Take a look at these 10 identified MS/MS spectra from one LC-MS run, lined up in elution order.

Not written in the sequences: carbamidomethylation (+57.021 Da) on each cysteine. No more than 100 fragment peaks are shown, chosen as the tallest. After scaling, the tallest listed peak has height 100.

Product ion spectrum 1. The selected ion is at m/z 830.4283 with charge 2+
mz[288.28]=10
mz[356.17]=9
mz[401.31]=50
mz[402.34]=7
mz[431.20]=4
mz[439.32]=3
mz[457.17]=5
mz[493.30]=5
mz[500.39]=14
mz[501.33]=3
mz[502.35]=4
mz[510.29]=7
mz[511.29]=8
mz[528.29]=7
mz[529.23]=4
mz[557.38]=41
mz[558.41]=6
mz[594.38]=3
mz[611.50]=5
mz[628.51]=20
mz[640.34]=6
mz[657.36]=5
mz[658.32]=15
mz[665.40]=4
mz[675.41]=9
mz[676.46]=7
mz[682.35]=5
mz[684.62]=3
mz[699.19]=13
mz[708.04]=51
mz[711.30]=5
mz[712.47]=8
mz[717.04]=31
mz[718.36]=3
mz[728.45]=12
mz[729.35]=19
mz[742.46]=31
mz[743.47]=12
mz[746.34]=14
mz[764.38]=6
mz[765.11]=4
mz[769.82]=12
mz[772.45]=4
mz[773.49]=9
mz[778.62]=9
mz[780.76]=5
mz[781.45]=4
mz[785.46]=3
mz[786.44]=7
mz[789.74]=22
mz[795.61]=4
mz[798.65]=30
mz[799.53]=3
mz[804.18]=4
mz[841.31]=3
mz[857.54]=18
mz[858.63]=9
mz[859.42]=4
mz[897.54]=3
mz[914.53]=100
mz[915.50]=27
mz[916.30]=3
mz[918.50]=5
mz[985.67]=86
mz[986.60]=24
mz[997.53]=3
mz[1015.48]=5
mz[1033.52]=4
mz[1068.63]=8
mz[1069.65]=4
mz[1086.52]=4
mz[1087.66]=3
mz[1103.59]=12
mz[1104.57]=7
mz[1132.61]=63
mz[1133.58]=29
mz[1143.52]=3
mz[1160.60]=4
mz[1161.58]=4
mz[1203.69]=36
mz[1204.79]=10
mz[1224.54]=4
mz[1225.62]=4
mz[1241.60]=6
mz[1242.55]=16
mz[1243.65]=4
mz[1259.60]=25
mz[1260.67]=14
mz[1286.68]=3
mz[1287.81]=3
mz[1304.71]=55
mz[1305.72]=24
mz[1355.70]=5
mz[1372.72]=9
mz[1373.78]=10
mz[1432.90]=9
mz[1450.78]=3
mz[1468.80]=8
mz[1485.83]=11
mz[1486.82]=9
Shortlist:
* NLQTAM(+15.99)AGDNAGVLLR | 99%
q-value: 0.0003
Neutral mass: 1658.842 Da
Interpreted peaks: y(2) 288.28, b(3) 356.17, y(3) 401.31, y(3) M+1 402.34, b(4)-H2O 439.32, y(10)(2+) 493.30, y(4) 500.39, y(4) M+1 501.33, b(5)-H2O 510.29, b(5)-NH3 511.29, b(5) 528.29, y(5) 557.38, y(5) M+1 558.41, y(6)-NH3 611.50, y(6) 628.51, b(6)-H2O 657.36, b(6)-NH3 658.32, b(6) 675.41, y(14)-H2O(2+) 708.04, y(14)(2+) 717.04, a(7) 718.36, b(7)-H2O 728.45, b(7)-NH3 729.35, y(7) 742.46, y(7) M+1 743.47, b(7) 746.34, y(15)(2+) 773.49, b(8)-H2O 785.46, b(8)-NH3 786.44, y(8) 857.54, y(8) M+1 858.63, y(9)-NH3 897.54, y(9) 914.53, y(9) M+1 915.50, b(9) 918.50, y(10) 985.67, y(10) M+1 986.60, b(10)-NH3 1015.48, b(11)-NH3 1086.52, b(11)-NH3 M+1 1087.66, b(11) 1103.59, b(11) M+1 1104.57, y(11) 1132.61, y(11) M+1 1133.58, b(12)-NH3 1143.52, b(12) 1160.60, y(12) 1203.69, y(12) M+1 1204.79, b(13)-H2O 1241.60, b(13)-NH3 1242.55, b(13)-NH3 M+1 1243.65, b(13) 1259.60, b(13) M+1 1260.67, y(13)-H2O 1286.68, y(13) 1304.71, y(13) M+1 1305.72, b(14)-NH3 1355.70, b(14) 1372.72, y(14) 1432.90, b(15)-NH3 1468.80, b(15) 1485.83, b(15) M+1 1486.82

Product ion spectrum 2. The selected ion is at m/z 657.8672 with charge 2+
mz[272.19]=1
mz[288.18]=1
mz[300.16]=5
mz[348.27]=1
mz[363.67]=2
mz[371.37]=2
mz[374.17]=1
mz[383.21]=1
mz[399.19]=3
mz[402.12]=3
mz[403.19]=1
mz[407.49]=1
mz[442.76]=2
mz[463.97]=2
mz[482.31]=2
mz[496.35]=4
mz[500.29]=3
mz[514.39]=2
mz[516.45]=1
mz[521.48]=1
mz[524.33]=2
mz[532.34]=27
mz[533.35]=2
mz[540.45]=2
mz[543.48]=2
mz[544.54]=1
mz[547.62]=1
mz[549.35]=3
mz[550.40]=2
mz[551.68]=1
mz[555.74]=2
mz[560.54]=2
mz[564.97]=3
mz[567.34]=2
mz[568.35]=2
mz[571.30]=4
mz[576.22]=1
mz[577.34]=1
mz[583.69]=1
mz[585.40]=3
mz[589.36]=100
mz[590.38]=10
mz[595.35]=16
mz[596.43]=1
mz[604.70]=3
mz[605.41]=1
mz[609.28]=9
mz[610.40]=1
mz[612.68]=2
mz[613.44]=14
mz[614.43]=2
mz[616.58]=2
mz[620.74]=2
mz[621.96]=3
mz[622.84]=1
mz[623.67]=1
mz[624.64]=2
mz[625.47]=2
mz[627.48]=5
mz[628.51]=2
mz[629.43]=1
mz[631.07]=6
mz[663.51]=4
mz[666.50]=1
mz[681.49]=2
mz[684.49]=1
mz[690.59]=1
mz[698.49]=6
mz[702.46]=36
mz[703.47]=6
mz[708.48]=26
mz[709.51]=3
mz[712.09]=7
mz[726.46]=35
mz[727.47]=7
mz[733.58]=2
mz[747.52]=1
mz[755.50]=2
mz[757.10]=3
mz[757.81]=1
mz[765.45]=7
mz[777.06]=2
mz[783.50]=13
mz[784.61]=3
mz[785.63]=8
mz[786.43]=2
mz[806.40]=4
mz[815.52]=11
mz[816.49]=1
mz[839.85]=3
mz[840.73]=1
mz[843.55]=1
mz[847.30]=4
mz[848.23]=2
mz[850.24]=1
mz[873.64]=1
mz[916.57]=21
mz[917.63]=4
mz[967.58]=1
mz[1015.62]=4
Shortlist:
* GELVTLLGPSGSGK | 99%
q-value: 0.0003
Neutral mass: 1313.720 Da
Interpreted peaks: b(3) 300.16, a(4) 371.37, b(4) 399.19, b(5)-H2O 482.31, b(5) 500.29, y(6)-H2O 514.39, y(6) 532.34, y(6) M+1 533.35, y(12)(2+) 564.97, y(7)-H2O 571.30, a(6) 585.40, y(7) 589.36, y(7) M+1 590.38, b(6)-H2O 595.35, b(6)-H2O M+1 596.43, b(6) 613.44, b(6) M+1 614.43, a(7) 698.49, y(8) 702.46, y(8) M+1 703.47, b(7)-H2O 708.48, b(7)-H2O M+1 709.51, b(7) 726.46, b(7) M+1 727.47, a(8) 755.50, b(8)-H2O 765.45, b(8) 783.50, b(8) M+1 784.61, y(9) 815.52, y(9) M+1 816.49, y(10) 916.57, y(10) M+1 917.63, y(11) 1015.62

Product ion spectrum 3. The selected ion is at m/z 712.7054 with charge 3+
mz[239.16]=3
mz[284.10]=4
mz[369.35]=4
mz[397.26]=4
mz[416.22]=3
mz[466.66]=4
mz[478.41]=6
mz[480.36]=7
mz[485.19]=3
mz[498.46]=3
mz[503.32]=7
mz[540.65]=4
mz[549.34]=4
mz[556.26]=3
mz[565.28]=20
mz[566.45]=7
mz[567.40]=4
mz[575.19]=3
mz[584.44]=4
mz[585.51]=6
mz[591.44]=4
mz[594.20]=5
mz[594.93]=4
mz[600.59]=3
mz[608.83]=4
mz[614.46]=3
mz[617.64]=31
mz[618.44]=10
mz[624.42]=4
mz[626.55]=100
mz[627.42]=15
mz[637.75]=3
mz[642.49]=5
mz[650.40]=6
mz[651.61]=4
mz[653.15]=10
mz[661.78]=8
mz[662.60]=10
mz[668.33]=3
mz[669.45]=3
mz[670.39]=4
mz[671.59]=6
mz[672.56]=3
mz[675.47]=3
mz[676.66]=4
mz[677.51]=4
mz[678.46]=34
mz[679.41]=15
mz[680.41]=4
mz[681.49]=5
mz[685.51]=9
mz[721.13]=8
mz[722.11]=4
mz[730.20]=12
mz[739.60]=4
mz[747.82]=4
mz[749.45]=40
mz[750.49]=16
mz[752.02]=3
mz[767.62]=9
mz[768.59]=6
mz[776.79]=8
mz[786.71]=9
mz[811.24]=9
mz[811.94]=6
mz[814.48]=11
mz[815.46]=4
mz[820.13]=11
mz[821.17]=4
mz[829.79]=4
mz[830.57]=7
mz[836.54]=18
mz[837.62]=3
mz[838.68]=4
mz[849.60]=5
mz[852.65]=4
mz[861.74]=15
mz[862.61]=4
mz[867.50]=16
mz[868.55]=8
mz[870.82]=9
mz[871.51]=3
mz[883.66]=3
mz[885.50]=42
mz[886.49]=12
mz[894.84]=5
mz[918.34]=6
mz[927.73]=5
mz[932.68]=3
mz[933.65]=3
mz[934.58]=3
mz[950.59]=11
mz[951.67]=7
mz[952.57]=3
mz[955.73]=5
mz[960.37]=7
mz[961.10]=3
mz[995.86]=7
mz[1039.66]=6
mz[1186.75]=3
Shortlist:
* IGILTSGGDAPGM(+15.99)NSAISFLAK | 99%
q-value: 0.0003
Neutral mass: 2135.094 Da
Interpreted peaks: b(4) 397.26, y(4) 478.41, b(5)-H2O 480.36, b(5) 498.46, y(5) 565.28, y(5) M+1 566.45, y(12)-H2O(2+) 617.64, b(7)-H2O 624.42, y(12)(2+) 626.55, b(7) 642.49, y(6) 678.46, y(6) M+1 679.41, b(15)-H2O(2+) 685.51, b(16)(2+) 730.20, y(7) 749.45, y(7) M+1 750.49, y(16)-H2O(2+) 767.62, b(17)(2+) 786.71, b(9) 814.48, b(9) M+1 815.46, y(17)(2+) 820.13, y(8) 836.54, y(8) M+1 837.62, b(10)-H2O 867.50, b(10)-H2O M+1 868.55, y(18)(2+) 870.82, b(10) 885.50, b(10) M+1 886.49, y(9) 950.59, y(9) M+1 951.67, b(12) 1039.66

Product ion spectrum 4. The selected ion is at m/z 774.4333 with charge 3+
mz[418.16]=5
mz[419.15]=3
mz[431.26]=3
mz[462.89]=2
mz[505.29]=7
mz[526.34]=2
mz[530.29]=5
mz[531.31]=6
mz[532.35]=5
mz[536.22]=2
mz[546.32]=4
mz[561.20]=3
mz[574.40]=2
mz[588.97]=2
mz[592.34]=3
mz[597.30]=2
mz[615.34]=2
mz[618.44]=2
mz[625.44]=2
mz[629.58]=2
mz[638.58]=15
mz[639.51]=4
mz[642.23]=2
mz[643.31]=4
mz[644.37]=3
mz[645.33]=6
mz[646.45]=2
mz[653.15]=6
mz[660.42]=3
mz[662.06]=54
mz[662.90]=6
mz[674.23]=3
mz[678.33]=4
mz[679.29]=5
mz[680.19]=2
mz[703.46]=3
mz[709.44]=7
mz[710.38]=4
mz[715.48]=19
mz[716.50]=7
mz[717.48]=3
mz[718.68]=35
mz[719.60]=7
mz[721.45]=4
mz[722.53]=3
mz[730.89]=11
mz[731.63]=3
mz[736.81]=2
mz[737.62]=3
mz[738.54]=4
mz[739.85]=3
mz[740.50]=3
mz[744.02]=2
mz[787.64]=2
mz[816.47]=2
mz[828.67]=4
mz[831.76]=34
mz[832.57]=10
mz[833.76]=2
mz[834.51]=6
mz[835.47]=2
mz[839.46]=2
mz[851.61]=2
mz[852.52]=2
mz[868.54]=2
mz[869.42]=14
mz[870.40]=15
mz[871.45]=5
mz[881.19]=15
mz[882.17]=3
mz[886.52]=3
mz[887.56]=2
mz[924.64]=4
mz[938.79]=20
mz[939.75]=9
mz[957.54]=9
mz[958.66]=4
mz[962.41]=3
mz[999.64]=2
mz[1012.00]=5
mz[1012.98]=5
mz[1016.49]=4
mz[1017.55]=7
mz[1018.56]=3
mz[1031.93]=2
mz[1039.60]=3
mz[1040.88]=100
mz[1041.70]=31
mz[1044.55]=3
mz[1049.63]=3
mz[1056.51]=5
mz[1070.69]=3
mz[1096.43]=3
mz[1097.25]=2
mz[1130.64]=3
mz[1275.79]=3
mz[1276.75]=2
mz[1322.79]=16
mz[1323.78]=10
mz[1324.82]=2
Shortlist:
* LQGFDVLLLPSVDHAGIATQVK | 99%
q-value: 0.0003
Neutral mass: 2320.278 Da
Interpreted peaks: y(5) 546.32, b(6) 660.42, y(13)(2+) 662.06, y(14)(2+) 718.68, y(21)-H2O(3+) 730.89, y(16)(2+) 831.76, b(8)-NH3 869.42, y(17)(2+) 881.19, b(8) 886.52, y(18)(2+) 938.79, b(9) 999.64, y(10) 1039.60, y(20)(2+) 1040.88, y(13) 1322.79, y(13) M+1 1323.78

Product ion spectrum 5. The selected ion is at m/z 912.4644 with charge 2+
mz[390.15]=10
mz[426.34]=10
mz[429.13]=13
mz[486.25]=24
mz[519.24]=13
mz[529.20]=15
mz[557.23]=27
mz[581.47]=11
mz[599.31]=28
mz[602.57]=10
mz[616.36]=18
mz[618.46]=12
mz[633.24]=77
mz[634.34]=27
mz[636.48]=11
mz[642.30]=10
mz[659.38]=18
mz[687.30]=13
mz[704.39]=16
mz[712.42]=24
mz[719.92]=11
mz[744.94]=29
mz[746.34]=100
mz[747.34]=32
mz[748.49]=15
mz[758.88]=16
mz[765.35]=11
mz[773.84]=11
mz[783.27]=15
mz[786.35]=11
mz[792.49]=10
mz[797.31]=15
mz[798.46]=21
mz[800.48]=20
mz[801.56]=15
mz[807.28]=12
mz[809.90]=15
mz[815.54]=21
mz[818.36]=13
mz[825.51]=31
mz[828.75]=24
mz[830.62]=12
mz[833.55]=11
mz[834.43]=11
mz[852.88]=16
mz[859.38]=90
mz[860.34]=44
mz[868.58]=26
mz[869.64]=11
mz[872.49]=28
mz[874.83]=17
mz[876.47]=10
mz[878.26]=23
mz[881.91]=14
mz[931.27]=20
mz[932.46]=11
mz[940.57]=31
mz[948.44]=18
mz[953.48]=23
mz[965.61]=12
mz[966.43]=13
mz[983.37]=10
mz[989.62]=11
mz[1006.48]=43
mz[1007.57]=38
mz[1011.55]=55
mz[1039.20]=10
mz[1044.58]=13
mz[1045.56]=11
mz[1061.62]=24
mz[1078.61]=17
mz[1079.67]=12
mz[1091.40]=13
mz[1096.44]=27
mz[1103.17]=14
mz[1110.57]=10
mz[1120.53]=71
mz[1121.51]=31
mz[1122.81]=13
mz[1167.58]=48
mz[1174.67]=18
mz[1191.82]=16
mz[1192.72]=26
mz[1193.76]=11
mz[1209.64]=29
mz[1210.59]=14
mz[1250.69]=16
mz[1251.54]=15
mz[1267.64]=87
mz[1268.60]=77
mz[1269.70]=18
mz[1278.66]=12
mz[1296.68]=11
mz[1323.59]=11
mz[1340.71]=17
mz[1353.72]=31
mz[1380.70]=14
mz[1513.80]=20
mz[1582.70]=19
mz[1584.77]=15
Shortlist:
* IESNIFNFIINENEK | 99%
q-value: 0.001
Neutral mass: 1822.914 Da
Interpreted peaks: y(3) 390.15, y(4) 519.24, a(5) 529.20, b(5) 557.23, y(5) 633.24, y(5) M+1 634.34, b(6)-NH3 687.30, b(6) 704.39, y(6) 746.34, y(6) M+1 747.34, b(7) 818.36, y(7) 859.38, y(7) M+1 860.34, b(8)-NH3 948.44, y(8) 1006.48, b(9) 1078.61, b(9) M+1 1079.67, y(9) 1120.53, y(9) M+1 1121.51, y(10) 1267.64, y(10) M+1 1268.60, y(11) 1380.70

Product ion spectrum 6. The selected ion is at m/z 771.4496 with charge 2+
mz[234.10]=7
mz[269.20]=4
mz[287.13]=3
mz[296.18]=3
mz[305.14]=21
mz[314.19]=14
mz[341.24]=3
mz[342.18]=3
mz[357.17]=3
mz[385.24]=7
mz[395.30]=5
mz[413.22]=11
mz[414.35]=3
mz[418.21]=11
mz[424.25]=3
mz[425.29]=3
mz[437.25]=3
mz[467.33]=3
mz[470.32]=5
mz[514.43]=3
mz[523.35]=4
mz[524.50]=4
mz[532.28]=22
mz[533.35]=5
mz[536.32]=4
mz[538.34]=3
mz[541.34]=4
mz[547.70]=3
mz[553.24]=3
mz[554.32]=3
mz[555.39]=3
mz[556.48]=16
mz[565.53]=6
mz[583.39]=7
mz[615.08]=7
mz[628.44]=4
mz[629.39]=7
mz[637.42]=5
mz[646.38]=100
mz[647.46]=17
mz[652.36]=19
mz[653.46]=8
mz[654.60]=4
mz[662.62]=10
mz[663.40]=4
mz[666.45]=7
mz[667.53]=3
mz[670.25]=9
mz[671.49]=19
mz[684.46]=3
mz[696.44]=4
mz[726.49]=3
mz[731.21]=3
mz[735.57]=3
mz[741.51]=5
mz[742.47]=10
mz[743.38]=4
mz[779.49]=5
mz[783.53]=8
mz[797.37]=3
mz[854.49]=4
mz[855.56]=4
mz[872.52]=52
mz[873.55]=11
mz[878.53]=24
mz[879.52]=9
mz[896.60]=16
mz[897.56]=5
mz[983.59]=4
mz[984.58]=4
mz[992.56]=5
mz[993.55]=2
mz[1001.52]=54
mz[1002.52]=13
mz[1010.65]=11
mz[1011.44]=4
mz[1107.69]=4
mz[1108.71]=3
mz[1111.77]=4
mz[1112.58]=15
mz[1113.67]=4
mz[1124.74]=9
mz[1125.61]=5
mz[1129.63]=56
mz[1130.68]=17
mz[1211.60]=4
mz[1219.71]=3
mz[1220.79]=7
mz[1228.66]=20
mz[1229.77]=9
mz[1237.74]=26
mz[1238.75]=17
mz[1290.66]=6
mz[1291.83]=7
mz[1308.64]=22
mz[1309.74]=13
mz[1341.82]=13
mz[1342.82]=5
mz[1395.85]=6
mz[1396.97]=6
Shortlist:
* TVLVQELINNIASK | 99%
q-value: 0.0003
Neutral mass: 1540.885 Da
Interpreted peaks: y(2) 234.10, y(3)-H2O 287.13, b(3)-H2O 296.18, y(3) 305.14, b(3) 314.19, a(4) 385.24, b(4)-H2O 395.30, b(4) 413.22, b(4) M+1 414.35, y(4) 418.21, b(5)-H2O 523.35, y(5) 532.28, y(5) M+1 533.35, b(5) 541.34, y(10)-H2O(2+) 556.48, y(6)-NH3 629.39, y(6) 646.38, y(6) M+1 647.46, b(6)-H2O 652.36, b(6)-H2O M+1 653.46, b(6) 670.25, y(12)(2+) 671.49, y(7)-NH3 742.47, y(7)-NH3 M+1 743.38, b(7) 783.53, y(8)-H2O 854.49, y(8)-NH3 855.56, y(8) 872.52, y(8) M+1 873.55, b(8)-H2O 878.53, b(8) 896.60, b(8) M+1 897.56, y(9)-H2O 983.59, y(9)-NH3 984.58, b(9)-H2O 992.56, y(9) 1001.52, y(9) M+1 1002.52, b(9) 1010.65, y(10)-NH3 1112.58, y(10)-NH3 M+1 1113.67, b(10) 1124.74, b(10) M+1 1125.61, y(10) 1129.63, y(10) M+1 1130.68, y(11)-NH3 1211.60, b(11)-H2O 1219.71, y(11) 1228.66, y(11) M+1 1229.77, b(11) 1237.74, b(11) M+1 1238.75, b(12)-H2O 1290.66, b(12) 1308.64, b(12) M+1 1309.74, y(12) 1341.82, y(12) M+1 1342.82, b(13) 1395.85, b(13) M+1 1396.97

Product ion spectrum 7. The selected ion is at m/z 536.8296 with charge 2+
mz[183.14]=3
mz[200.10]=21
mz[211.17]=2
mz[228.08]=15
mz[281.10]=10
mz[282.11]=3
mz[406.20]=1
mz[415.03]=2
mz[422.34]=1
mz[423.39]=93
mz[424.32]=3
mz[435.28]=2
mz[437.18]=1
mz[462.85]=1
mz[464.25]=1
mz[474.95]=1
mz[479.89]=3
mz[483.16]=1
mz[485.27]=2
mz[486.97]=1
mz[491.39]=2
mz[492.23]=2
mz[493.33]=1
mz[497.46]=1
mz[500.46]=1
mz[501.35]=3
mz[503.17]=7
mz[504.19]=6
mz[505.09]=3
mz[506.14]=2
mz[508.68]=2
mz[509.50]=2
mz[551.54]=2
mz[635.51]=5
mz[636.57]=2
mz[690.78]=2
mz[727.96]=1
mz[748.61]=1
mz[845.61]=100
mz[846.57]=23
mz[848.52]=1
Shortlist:
* NIPLLSFLR | 95%
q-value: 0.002
Neutral mass: 1071.645 Da
Interpreted peaks: a(2) 200.10, b(2) 228.08, y(7)(2+) 423.39, y(3) 435.28, y(8)(2+) 479.89, y(5) 635.51, y(5) M+1 636.57, y(7) 845.61, y(7) M+1 846.57

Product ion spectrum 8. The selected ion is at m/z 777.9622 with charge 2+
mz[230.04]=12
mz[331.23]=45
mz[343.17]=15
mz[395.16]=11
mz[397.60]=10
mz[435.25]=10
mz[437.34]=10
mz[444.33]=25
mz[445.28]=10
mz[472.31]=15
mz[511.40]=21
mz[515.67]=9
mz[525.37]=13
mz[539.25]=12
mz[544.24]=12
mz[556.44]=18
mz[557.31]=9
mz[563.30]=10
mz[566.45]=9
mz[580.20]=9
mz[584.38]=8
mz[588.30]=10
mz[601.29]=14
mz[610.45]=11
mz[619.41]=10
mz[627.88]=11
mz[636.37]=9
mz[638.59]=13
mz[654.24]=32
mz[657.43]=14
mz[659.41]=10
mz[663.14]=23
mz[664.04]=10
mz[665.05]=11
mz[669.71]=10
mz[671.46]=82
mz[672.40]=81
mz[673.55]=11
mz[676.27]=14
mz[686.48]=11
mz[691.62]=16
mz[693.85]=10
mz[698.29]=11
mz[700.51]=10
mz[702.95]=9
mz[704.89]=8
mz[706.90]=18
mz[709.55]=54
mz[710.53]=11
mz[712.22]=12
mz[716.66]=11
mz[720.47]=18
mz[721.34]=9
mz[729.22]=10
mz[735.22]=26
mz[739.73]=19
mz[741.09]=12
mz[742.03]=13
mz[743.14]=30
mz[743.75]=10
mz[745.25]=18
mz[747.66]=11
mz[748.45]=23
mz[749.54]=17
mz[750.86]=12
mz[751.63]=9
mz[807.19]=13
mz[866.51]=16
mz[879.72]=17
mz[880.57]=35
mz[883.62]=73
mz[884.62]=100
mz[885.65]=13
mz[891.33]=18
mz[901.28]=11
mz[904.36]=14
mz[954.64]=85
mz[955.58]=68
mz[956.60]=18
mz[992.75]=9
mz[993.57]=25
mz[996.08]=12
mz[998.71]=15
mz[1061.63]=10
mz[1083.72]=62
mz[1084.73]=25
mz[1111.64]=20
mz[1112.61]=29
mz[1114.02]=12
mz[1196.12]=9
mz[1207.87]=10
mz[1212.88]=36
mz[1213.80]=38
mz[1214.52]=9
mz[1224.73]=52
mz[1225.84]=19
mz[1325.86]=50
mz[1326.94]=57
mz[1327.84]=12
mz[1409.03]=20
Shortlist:
* TQLEEALVNIIALK | 99%
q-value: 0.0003
Neutral mass: 1553.910 Da
Interpreted peaks: b(2) 230.04, y(3) 331.23, b(3) 343.17, y(4) 444.33, y(4) M+1 445.28, b(4) 472.31, b(5)-NH3 584.38, b(5) 601.29, y(6) 671.46, b(8)-H2O 866.51, y(8) 883.62, b(8) 884.62, b(8) M+1 885.65, y(9) 954.64, y(10) 1083.72, y(10) M+1 1084.73, b(10) 1111.64, y(11) 1212.88, b(11) 1224.73, b(11) M+1 1225.84, y(12) 1325.86

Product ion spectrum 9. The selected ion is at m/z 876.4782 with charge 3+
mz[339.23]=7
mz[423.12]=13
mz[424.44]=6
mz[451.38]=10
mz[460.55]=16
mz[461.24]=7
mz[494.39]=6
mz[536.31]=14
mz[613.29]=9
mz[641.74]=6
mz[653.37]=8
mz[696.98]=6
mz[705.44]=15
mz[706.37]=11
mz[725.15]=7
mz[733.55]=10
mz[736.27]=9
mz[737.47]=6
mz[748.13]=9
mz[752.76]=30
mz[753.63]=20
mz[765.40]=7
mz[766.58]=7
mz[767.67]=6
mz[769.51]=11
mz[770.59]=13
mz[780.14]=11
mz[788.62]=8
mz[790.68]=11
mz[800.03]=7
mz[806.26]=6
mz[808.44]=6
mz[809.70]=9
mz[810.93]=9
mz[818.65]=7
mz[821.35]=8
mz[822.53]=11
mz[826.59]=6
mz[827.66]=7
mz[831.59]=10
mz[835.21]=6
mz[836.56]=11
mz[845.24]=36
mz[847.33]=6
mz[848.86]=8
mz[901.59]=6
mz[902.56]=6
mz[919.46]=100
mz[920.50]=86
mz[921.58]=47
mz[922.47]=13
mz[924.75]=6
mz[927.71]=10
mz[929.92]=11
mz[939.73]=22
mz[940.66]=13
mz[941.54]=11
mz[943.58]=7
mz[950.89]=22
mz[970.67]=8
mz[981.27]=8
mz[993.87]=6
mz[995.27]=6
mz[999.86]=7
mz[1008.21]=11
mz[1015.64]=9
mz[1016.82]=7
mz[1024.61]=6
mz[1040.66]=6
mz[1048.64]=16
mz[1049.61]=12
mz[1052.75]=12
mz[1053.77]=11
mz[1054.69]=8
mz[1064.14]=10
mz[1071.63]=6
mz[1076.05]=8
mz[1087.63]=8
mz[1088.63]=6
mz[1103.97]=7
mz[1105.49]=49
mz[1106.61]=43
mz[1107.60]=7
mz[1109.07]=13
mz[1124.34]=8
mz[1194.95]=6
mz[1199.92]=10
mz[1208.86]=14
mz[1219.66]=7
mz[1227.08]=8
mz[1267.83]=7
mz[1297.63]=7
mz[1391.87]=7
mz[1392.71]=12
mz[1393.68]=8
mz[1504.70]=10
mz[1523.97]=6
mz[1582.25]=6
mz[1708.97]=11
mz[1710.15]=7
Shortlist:
* LVSIGEAVGIIAAQSIGEPGTQLTM(+15.99)R | 99%
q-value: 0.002
Neutral mass: 2626.413 Da
Interpreted peaks: y(3) 423.12, y(8)(2+) 460.55, y(4) 536.31, b(15)(2+) 705.44, y(14)(2+) 752.76, y(6) 765.40, b(8) 769.51, y(15)(2+) 788.62, b(17)(2+) 790.68, b(9)-H2O 808.44, y(7) 822.53, b(9) 826.59, y(16)(2+) 845.24, y(8) 919.46, y(18)(2+) 929.92, b(10) 939.73, b(10) M+1 940.66, y(9) 1048.64, y(9) M+1 1049.61, b(11) 1052.75, y(10)-H2O 1087.63, y(10)-H2O M+1 1088.63, y(10) 1105.49, y(10) M+1 1106.61, b(25)(2+) 1227.08, b(15)-H2O 1391.87, y(14) 1504.70, b(18) 1708.97, b(18) M+1 1710.15

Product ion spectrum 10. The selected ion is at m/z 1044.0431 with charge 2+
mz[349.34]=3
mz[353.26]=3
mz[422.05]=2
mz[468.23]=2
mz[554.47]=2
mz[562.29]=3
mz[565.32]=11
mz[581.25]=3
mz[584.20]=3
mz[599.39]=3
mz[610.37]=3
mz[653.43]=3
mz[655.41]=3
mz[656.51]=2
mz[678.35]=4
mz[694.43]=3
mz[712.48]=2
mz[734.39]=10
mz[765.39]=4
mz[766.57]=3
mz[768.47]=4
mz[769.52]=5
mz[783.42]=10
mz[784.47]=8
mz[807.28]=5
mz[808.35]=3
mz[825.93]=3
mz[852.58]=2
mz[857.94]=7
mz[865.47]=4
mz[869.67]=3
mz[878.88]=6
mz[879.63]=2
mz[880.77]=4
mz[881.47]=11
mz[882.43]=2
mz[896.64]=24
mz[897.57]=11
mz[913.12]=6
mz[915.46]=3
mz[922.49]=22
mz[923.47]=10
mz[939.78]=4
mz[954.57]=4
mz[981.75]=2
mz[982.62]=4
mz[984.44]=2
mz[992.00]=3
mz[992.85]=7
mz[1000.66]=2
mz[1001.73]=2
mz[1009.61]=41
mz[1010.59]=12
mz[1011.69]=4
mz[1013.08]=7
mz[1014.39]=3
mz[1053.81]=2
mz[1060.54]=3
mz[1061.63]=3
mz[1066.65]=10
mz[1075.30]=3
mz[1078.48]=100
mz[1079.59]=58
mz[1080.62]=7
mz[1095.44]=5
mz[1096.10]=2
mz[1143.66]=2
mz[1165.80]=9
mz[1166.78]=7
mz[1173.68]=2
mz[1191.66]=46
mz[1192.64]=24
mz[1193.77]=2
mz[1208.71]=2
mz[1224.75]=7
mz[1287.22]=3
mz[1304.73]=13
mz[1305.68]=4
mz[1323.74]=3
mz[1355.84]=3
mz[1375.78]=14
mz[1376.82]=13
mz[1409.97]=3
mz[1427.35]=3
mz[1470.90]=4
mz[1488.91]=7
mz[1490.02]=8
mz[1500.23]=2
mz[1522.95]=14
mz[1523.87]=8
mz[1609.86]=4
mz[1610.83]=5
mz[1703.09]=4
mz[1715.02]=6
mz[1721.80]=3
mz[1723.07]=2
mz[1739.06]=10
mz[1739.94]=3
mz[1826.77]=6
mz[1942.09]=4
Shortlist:
* ELQDIIAILGVDELSESDK | 99%
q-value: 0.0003
Neutral mass: 2086.072 Da
Interpreted peaks: y(3) 349.34, b(3)-H2O 353.26, b(4)-H2O 468.23, y(5) 565.32, b(5) 599.39, y(6) 678.35, b(6)-H2O 694.43, b(6) 712.48, b(7) 783.42, b(8) 896.64, b(8) M+1 897.57, y(8) 922.49, y(8) M+1 923.47, b(9) 1009.61, b(9) M+1 1010.59, y(10)-H2O 1060.54, b(10) 1066.65, y(10) 1078.48, y(10) M+1 1079.59, b(11) 1165.80, b(11) M+1 1166.78, y(11)-H2O 1173.68, y(11) 1191.66, y(11) M+1 1192.64, y(12) 1304.73, y(12) M+1 1305.68, y(13) 1375.78, y(13) M+1 1376.82, b(13) 1409.97, y(14)-H2O 1470.90, y(14) 1488.91, b(14) 1522.95, b(14) M+1 1523.87, b(15) 1609.86, b(15) M+1 1610.83, b(16) 1739.06, b(16) M+1 1739.94

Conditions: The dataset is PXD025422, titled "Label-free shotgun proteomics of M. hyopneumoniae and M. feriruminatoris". The study's record names Mesomycoplasma hyopneumoniae 232 and Mycoplasma feriruminatoris. Washed cell pellets lysed in urea or SDS (FASP) buffer, reduced, alkylated, digested with Lys-C then trypsin, C18 desalted; nanoLC C18 120 min gradient on LTQ-Orbitrap Velos Pro, positive DDA top-20 CID. Protease for the digest: trypsin. The fragmentation method was CID, and the measurements were made on LTQ Orbitrap Velos. Fragment masses are of low resolution, good to about 0.5 m/z.